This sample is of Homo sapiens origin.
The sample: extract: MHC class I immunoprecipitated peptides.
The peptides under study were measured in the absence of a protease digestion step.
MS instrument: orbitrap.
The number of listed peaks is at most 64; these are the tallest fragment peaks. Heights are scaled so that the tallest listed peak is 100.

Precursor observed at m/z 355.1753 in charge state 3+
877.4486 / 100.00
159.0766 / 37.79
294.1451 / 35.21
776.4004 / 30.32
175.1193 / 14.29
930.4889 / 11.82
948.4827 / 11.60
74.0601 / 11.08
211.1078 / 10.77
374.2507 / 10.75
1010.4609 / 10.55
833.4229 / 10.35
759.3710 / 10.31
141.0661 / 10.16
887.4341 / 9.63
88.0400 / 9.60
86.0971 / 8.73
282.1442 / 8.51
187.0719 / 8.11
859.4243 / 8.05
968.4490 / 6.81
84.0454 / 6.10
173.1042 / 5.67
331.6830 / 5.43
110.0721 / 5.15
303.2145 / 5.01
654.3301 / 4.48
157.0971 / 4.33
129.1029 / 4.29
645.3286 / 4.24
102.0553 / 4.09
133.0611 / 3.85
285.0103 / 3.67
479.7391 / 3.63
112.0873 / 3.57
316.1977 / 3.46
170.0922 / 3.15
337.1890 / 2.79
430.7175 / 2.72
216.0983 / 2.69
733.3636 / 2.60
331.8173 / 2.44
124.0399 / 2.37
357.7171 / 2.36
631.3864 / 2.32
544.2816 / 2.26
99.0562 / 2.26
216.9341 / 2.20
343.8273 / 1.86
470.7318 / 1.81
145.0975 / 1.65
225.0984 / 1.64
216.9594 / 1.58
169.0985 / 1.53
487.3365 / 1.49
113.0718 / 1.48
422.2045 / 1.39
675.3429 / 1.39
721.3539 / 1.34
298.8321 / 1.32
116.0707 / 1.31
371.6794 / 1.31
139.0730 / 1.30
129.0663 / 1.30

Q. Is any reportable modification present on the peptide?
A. No, there is none to report.

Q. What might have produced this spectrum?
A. DATNTTRER
Confidence: 95%

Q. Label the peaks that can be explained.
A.
m/z 74.0601: imm(T)
m/z 84.0454: imm(E-H2O)
m/z 88.0400: a1
m/z 102.0553: imm(E)
m/z 112.0873: imm(R-NH3)
m/z 159.0766: a2
m/z 175.1193: y1
m/z 187.0719: b2
m/z 216.0983: int. TN
m/z 331.6830: y5^2+
m/z 371.6794: b7-H2O^2+
m/z 430.7175: y7-NH3^2+
m/z 544.2816: y4-NH3
m/z 645.3286: y5-NH3
m/z 759.3710: y6-NH3
m/z 776.4004: y6
m/z 877.4486: y7
m/z 948.4827: y8

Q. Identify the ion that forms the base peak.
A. The identity of the m/z 877.4486 peak is y7: the last 7 residues (TNTTRER), charge 1+.

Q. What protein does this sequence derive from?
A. 6-phosphofructo-2-kinase/fructose-2,6-bisphosphatase 1 (PFKFB1, P16118), residues 131 to 139; it is shared, with other genes numbering 3.

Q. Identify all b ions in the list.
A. b2.